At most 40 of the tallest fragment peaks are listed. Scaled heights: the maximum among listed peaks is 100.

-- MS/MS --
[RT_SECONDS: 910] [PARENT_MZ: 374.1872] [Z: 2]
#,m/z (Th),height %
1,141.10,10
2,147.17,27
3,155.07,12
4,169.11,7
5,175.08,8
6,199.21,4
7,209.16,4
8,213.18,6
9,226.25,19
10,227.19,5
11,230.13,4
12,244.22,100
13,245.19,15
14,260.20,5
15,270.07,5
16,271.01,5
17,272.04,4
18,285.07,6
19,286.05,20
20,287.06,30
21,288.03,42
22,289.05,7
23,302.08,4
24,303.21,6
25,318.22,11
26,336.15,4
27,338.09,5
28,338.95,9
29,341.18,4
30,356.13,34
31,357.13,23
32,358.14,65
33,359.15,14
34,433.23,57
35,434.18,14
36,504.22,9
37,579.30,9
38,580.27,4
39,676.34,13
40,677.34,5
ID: APGYDPK
Posterior probability: 0.98
Elemental formula: C34H50N8O11
Error: -0.1 ppm
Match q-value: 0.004
Residues whose order the peaks leave open: G3-D5
Fragment assignments: 141.10 (a2); 147.17 (y1); 169.11 (b2); 226.25 (b3 or y2-H2O); 244.22 (y2); 338.95 (y6^2); 341.18 (y3-H2O); 504.22 (b5); 579.30 (y5); 580.27 (y5+i); 676.34 (y6); 677.34 (y6+i)

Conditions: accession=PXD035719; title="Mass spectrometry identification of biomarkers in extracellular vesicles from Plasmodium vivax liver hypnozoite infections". Conditions of this sample: material: plasma extracellular vesicles. The proteins were cleaved with trypsin. Data were collected with HCD fragmentation on Orbitrap Fusion Lumos. Fragments were measured at unit resolution, so match them within 0.5 m/z.